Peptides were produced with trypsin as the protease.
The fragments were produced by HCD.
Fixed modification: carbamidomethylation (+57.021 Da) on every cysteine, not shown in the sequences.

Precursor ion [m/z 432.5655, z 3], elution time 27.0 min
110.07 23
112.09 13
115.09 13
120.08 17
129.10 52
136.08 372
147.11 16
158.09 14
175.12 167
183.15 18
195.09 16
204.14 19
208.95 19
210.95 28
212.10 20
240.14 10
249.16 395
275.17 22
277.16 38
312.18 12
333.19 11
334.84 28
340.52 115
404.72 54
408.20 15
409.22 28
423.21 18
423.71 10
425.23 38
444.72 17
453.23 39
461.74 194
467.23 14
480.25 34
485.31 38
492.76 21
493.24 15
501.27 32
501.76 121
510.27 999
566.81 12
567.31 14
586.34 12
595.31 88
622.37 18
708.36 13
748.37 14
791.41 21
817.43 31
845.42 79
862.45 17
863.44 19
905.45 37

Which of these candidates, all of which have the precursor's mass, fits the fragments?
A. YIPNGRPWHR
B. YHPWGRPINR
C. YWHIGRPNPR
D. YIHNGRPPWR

Option A. Ion types: b and y; matched: 9 for A, 2 for B, 2 for C and 4 for D.

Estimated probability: 99%
Annotated peaks: 110.07 = immonium H | 112.09 = immonium R-NH3 | 136.08 = immonium Y | 158.09 = y(1)-NH3 | 175.12 = y(1) | 212.10 = PN internal | 249.16 = a(2) | 277.16 = b(2) | 312.18 = y(2) | 340.52 = y(8)+++ | 404.72 = y(6)++ | 425.23 = PNGR internal | 453.23 = y(7)-NH3++ | 461.74 = y(7)++ | 492.76 = b(8)++ | 501.76 = y(8)-NH3++ | 510.27 = y(8)++ | 566.81 = y(9)++ | 567.31 = y(9)++ 13C | 595.31 = y(4) | 708.36 = PNGRPW internal | 791.41 = y(6)-NH3 | 905.45 = y(7)-NH3